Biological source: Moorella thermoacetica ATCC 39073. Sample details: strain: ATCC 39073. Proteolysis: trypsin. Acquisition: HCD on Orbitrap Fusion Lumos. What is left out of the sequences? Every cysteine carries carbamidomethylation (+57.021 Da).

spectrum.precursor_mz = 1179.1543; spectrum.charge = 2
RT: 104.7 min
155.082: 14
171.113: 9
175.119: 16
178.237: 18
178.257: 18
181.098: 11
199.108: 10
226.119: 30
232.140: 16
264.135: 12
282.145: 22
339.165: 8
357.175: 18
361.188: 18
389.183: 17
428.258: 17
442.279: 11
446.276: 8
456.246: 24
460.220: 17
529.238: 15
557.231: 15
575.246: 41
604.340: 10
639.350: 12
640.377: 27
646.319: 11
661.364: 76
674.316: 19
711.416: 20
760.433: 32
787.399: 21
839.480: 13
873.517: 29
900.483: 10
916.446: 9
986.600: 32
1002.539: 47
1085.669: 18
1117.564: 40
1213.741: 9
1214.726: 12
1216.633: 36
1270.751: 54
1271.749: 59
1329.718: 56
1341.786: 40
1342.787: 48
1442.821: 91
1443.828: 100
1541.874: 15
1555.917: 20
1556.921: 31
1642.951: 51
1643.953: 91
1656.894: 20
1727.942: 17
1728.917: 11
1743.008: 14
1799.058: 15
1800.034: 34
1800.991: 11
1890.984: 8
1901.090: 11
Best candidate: GAMPTTGVSLTAGQVLLVGSATLGR 90%
PTMs: none | Mass error: +6.6 ppm | Matched intensity: 41% | Backbone bonds with an ion: 13 of 24 | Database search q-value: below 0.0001 | Protein: SirA-like protein (Moth_0124, Q2RM76) | Location: 72-96 | Taxon: Moorella thermoacetica | Order not fixed by the main ion series: G1-V8, L10-T11, G13-Q14, S20-A21, T22-L23
Assignments: y17 iso1 = 1643.953; y7 = 661.364; y13 iso1 = 1271.749; y13 = 1270.751; y17 = 1642.951; y14 iso1 = 1342.787; y14 = 1341.786; y8 = 760.433; y10 = 986.600; y16 iso1 = 1556.921; y9 = 873.517; PTTGV internal = 456.246; y16 = 1555.917; y11 = 1085.669; PTTG internal = 357.175; y4-H2O = 428.258; y1 = 175.119; y2 = 232.140; y6 = 604.340; y4 = 446.276